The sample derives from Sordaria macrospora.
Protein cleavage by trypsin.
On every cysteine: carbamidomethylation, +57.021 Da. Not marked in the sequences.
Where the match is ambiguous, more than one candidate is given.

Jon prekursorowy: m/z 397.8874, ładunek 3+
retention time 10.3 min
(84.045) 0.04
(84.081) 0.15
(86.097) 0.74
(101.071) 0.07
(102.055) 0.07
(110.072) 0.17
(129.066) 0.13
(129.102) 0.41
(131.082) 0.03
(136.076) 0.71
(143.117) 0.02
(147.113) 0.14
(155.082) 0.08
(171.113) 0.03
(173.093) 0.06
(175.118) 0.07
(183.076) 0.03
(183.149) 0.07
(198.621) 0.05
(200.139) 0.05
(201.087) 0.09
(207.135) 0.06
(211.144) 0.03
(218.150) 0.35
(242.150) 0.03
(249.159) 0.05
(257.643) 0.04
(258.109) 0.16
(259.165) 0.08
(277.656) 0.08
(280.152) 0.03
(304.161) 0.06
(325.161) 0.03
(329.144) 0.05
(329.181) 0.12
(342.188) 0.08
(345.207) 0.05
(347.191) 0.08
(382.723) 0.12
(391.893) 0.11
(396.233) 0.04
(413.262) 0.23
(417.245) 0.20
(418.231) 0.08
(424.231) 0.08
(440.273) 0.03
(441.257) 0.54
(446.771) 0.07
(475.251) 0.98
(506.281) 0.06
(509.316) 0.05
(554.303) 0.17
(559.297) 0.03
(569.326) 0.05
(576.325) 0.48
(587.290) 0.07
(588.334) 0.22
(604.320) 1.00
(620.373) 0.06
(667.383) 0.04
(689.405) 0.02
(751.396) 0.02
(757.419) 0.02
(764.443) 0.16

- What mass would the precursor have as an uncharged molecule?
  M = (m/z − 1.00728) × 3 = 1190.640 Da.

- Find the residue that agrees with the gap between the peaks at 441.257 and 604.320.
  Spacing 163.063 -> tyrosine (Y), residue mass 163.063.

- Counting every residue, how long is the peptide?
  It has 11 residues.

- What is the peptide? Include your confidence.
  QRGVYLGAEAK
Probability correct: 0.99
Other contenders: none

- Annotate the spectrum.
  84.045 Imm-E-H2O, 84.081 Imm-K-NH3, 86.097 Imm-L/I, 101.071 a1, 102.055 Imm-E, 129.066 int. GA, 129.102 y1-H2O, 136.076 Imm-Y, 143.117 int. LG-CO, 147.113 y1, 171.113 int. LG, 173.093 int. AE-CO, 183.076 int. AE-H2O, 200.139 y2-H2O, 201.087 int. AE, 218.150 y2, 242.150 int. LGA, 258.109 int. GAE, 325.161 b3-NH3, 329.144 int. GAEA, 329.181 y3-H2O, 342.188 b3, 347.191 y3, 413.262 a4, 418.231 y4, 424.231 b4-NH3, 441.257 b4, 475.251 y5, 576.325 a5, 587.290 b5-NH3, 588.334 y6, 604.320 b5, 751.396 y7

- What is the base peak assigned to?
  At m/z 604.320 the ion is b5, which denotes the first 5 residues (QRGVY), charge 1+.

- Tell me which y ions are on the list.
  y1, y2, y3, y4, y5, y6 and y7.

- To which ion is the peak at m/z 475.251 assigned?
  The identity of the m/z 475.251 peak is y5: the last 5 residues (GAEAK), charge 1+.

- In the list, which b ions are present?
  b3, b4 and b5.